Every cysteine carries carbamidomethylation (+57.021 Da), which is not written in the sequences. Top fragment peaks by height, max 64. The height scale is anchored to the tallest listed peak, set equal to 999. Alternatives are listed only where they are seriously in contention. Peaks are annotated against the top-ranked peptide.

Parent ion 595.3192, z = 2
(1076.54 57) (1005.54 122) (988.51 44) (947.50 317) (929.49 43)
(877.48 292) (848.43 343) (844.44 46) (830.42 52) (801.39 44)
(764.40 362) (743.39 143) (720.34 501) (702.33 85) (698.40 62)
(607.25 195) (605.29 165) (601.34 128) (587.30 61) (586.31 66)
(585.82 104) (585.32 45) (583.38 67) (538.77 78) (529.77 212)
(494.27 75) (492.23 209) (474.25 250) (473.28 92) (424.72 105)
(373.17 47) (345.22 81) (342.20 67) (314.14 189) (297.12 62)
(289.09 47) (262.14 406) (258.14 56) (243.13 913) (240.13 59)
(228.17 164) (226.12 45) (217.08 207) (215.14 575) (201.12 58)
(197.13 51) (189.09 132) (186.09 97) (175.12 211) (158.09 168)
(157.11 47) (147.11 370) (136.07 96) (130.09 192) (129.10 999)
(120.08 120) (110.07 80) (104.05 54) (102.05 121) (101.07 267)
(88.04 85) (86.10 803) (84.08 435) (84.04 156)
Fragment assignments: 147.11 = y1 +K | 262.14 = y2 +D | 492.23 = y4 +TE | 607.25 = y5 +D | 720.34 = y6 +L | 848.43 = y7 +K | 424.72 = y7²⁺ | 947.50 = y8 +V | 474.25 = y8²⁺ | 1076.54 = y9 +E | 538.77 = y9²⁺ | 243.13 = b2 +LE | 342.20 = b3 +V | 583.38 = b5 +KL | 698.40 = b6 +D | 129.10 = y1-H2O | 130.09 = y1-NH3 | 373.17 = y3-H2O | 702.33 = y6-H2O | 830.42 = y7-H2O | 929.49 = y8-H2O | 529.77 = y9-H2O²⁺ | 215.14 = a2 | 586.31 = p-H2O²⁺ | 189.09 = int(DT-CO) | 217.08 = int(DT) | 228.17 = int(VK) | 84.04 = imm. E-H2O | 84.08 = imm. K-NH3 | 86.10 = imm. L/I | 88.04 = imm. D | 102.05 = imm. E
Candidate: LEVKLDTEDK
ID confidence: very strong, 99%
Lower-ranked matches: none found
Mods: none
Chemical formula: C51H88N12O20
Monoisotopic mass: 1188.6238 Da
Precursor error: +0.1 ppm
Explained intensity: 70%
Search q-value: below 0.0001
Precursor neutral mass: 1188.624 Da
Probably mixed in: NAQLYQQAVR/2 at m/z 595.82, with 175.12 = y1 | 186.09 = b2 | 314.14 = b3 | 345.22 = y3 | 473.28 = y4 | 601.34 = y5 | 764.40 = y6 | 877.48 = y7 | 1005.54 = y8

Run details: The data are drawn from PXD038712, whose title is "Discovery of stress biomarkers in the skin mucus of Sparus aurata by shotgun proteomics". Taxonomy: Sparus aurata. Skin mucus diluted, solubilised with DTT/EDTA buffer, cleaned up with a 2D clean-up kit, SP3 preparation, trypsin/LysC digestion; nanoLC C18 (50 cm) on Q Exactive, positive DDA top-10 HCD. Experimental condition: material: skin mucus; treatment: hypoxia. The digest was prepared with trypsin. Instrument | Q Exactive.